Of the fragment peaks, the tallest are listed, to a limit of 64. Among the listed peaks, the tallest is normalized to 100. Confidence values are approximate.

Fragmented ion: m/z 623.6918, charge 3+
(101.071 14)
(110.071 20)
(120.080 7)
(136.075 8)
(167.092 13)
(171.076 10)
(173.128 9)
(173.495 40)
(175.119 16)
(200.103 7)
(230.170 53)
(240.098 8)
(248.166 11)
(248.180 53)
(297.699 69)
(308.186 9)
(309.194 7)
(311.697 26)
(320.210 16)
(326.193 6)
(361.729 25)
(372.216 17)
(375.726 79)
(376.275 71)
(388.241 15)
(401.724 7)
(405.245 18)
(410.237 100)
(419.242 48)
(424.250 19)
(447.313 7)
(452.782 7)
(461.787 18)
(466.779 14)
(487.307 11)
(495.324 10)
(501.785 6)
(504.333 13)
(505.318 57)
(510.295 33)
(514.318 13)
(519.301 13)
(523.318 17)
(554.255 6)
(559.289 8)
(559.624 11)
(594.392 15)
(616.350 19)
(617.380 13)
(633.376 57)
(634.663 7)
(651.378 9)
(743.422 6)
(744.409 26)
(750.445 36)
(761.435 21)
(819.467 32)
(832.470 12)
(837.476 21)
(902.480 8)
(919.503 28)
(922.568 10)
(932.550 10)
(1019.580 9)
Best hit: [+229.1629]-H[+57.0215]VVQSISAQQEK[+229.1629], 90%
Elemental formula: C75[13C]8H139N21[15N]2O25; Calculated monoisotopic mass: 1868.0522 Da; Precursor error: +0.8 ppm; Intensity explained: 66%; Measured neutral mass: 1868.054 Da; Residues whose order the peaks leave open: none
Assigned peaks: {"101.071": "Q immonium", "110.071": "H immonium", "200.103": "internal AQ", "230.170": "whole tag", "308.186": "y3-H2O++", "311.697": "b3++", "372.216": "y4-H2O++", "375.726": "b4++", "376.275": "y1", "410.237": "b5-H2O++", "419.242": "b5++", "424.250": "b1", "466.779": "b6-H2O++", "487.307": "y2-H2O", "495.324": "a2", "505.318": "y2", "510.295": "b7-H2O++", "519.301": "b7++", "523.318": "b2", "594.392": "a3", "616.350": "y3-NH3", "633.376": "y3", "743.422": "y4-H2O", "744.409": "y4-NH3", "750.445": "b4", "761.435": "y4", "819.467": "b5-H2O", "832.470": "y5", "837.476": "b5", "902.480": "y6-NH3", "919.503": "y6", "932.550": "b6-H2O", "1019.580": "b7-H2O"}

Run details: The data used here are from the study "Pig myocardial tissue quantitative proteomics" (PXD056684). Species: Sus scrofa domesticus. The sample: strain: Large White; material: myocardial tissue. The proteins were cleaved with trypsin. Spectra from Orbitrap Fusion, fragmentation method HCD.